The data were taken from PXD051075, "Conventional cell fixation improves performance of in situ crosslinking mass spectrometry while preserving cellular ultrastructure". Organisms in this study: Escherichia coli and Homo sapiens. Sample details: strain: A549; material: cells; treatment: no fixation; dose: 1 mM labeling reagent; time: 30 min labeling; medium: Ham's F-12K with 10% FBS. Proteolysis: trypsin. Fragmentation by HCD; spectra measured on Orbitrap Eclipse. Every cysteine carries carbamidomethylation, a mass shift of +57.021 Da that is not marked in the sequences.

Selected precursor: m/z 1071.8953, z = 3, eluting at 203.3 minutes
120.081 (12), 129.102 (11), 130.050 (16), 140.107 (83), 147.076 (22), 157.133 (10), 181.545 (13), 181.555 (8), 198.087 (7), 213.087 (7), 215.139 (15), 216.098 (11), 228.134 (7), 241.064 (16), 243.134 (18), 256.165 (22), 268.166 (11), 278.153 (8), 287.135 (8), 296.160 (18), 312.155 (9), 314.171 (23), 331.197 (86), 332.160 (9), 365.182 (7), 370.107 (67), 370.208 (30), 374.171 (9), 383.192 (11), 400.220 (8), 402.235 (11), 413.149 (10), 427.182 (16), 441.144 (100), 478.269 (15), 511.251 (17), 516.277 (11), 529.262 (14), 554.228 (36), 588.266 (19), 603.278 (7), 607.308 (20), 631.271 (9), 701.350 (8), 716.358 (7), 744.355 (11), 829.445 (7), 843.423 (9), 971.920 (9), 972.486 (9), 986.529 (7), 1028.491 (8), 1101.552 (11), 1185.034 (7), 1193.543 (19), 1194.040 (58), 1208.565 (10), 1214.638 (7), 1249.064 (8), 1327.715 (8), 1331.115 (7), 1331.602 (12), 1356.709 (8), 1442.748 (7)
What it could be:
  ELASQPDVDGFLVGGASLKPEFVDIINAK(prop)Q: 0.40
Explained peaks: 120.081 is imm. F; 130.050 is y1-NH3; 147.076 is y1; 198.087 is GAS-H2O internal; 215.139 is a2; 216.098 is GAS internal; 243.134 is b2; 287.135 is ASQ internal; 296.160 is b3-H2O; 312.155 is PDV internal; 314.171 is b3; 331.197 is y2; 370.208 is NAK(prop) internal; 374.171 is PEF internal; 383.192 is b4-H2O; 400.220 is LASQ internal; 402.235 is y3; 427.182 is PDVD internal; 511.251 is b5-H2O; 516.277 is y4; 529.262 is b5; 588.266 is PEFVD internal; 631.271 is PDVDGF internal; 701.350 is PEFVDI internal; 1214.638 is y10-H2O